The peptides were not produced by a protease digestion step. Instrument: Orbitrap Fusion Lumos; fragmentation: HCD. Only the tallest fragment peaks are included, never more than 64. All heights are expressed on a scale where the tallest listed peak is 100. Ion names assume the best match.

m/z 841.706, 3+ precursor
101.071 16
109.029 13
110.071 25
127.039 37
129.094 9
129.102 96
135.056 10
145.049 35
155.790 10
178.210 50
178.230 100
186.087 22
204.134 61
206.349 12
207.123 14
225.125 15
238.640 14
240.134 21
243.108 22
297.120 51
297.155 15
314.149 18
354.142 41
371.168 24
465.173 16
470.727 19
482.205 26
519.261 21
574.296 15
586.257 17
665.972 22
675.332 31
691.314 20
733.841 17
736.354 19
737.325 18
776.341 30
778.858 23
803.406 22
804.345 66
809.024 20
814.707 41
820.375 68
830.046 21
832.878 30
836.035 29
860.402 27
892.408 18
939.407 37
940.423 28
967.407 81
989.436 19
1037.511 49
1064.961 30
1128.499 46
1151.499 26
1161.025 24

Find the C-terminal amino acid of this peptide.
Glycine, written G.

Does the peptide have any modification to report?
Yes. To report: cyclisation to pyroglutamate on the N-terminus and oxidation on M12.

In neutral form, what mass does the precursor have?
Subtract 1.00728 from the m/z and multiply the result by 3: 2522.096 Da.

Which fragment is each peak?
101.071 -> imm Q, 110.071 -> imm H, 204.134 -> y2, 243.108 -> internal GQG, 297.120 -> b3, 314.149 -> internal QGQ, 354.142 -> b4, 371.168 -> internal GQGQ, 465.173 -> b5-NH3, 470.727 -> y9++, 482.205 -> b5, 519.261 -> y10++, 574.296 -> y6, 675.332 -> y7, 776.341 -> a8, 778.858 -> y15++, 803.406 -> y8, 804.345 -> b8, 820.375 -> precursor-CH4SO+++, 836.035 -> precursor-NH3+++, 860.402 -> y16++, 939.407 -> a9, 967.407 -> b9, 1037.511 -> y10, 1151.499 -> b11

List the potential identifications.
[-17.0265]-QGQGQQGHYPSM[+15.9949]TSPHQTGQGQKG (confidence 0.99)